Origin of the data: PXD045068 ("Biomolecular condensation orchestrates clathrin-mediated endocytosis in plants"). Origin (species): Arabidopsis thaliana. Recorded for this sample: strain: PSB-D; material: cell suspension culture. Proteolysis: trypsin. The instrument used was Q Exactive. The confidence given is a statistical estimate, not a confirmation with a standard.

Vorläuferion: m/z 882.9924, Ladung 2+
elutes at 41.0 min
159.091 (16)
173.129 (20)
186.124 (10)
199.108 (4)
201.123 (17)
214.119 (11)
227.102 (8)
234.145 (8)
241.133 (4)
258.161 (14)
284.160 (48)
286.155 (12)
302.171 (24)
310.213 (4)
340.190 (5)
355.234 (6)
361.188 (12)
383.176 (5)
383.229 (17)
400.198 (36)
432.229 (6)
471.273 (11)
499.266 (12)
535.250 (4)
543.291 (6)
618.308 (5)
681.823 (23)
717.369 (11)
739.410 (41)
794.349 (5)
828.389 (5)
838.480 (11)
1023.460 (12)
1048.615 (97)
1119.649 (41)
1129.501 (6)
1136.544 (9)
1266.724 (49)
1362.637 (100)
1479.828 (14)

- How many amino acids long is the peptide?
  16 residues in total.

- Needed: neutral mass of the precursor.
  With 1.00728 as the proton mass, (m/z − 1.00728) × 2 = 1763.970 Da.

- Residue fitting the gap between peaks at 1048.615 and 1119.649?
  Measured gap 71.034 versus residue mass 71.037: a match to alanine (A).

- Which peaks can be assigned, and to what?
  y5 at 543.29, y7 +PV at 739.41, y8 +V at 838.48, y10 +PI at 1048.62, y11 +A at 1119.65, y12 +F at 1266.72, y14 +NV at 1479.83, b2 +WV at 286.16, b3 +N at 400.20, b4 +V at 499.27, b6 +FA at 717.37, b3-NH3 at 383.18, a2 at 258.16, a4 at 471.27, int(VN-CO) at 186.12, int(VN) at 214.12, int(PIV) at 310.21, int(NVF) at 361.19, imm(W) at 159.09

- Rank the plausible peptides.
  WVNVFAPIVPVASTHK
Assignment confidence: almost certain

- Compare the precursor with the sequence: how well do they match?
  m/z calculated: 882.9934. Resulting error: -1.1 ppm.